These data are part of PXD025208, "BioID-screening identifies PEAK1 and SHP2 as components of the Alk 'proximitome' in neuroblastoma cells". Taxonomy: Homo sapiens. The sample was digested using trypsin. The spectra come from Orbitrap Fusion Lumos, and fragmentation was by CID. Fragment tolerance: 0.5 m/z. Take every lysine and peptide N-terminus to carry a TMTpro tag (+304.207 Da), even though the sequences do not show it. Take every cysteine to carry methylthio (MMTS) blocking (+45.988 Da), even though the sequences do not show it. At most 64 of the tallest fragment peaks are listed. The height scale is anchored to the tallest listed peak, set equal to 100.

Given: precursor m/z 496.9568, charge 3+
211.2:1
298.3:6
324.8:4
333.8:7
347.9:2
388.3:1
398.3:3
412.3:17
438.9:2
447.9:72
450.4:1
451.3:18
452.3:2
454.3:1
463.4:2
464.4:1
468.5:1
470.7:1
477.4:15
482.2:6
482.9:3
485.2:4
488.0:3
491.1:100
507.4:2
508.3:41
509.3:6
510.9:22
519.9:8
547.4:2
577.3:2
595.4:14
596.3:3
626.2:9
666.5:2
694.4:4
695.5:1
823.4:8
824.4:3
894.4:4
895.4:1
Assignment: ELFEQSK, 0.90
Elemental formula: C55[13C]14H111N11[15N]4O20
Theoretical neutral mass: 1487.8481 Da
Explained intensity: 46%
Backbone bonds with an ion: 4 of 6
Explained peaks: 333.8 = y3^2+ | 398.3 = y4^2+ | 412.3 = b4^2+ | 451.3 = y1 | 452.3 = y1 isotope | 491.1 = precursor-H2O^3+ | 510.9 = b6-H2O^2+ | 547.4 = b2 | 694.4 = b3 | 695.5 = b3 isotope | 823.4 = b4 | 824.4 = b4 isotope